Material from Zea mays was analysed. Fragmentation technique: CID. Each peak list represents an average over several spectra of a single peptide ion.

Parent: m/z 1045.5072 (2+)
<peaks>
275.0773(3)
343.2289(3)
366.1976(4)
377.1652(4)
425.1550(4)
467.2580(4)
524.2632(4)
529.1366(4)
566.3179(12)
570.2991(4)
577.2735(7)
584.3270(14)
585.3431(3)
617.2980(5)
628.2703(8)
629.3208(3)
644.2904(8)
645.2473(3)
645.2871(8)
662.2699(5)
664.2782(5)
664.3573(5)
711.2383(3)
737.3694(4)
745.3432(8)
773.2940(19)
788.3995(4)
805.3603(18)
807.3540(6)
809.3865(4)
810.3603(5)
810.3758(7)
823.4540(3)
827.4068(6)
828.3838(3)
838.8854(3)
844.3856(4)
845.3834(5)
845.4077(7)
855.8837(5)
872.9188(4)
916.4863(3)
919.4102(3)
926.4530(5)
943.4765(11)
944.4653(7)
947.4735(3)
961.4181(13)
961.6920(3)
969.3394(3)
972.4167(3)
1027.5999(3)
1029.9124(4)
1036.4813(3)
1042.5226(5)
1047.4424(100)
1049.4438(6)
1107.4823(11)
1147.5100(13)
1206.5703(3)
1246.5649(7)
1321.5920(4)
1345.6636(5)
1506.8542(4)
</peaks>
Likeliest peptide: SQSQNVTVVVENPMTVDDK
ID confidence: secure
Mods: none; Chemical formula: C86H144N24O34S; Theoretical neutral mass: 2088.9997 Da
Assignments: y3+ = 377.17, y5+ = 577.27, b6+ = 644.29, b7+ = 745.34, y7+ = 805.36, b8-NH3+ = 827.41, b8+ = 844.39, y8+ = 919.41, b9-NH3+ = 926.45, b9+ = 943.48, b9+ isotope = 944.47, p-H2O++ = 1036.48, b10+ = 1042.52, y10+ = 1147.51, y11+ = 1246.56, y12+ = 1345.66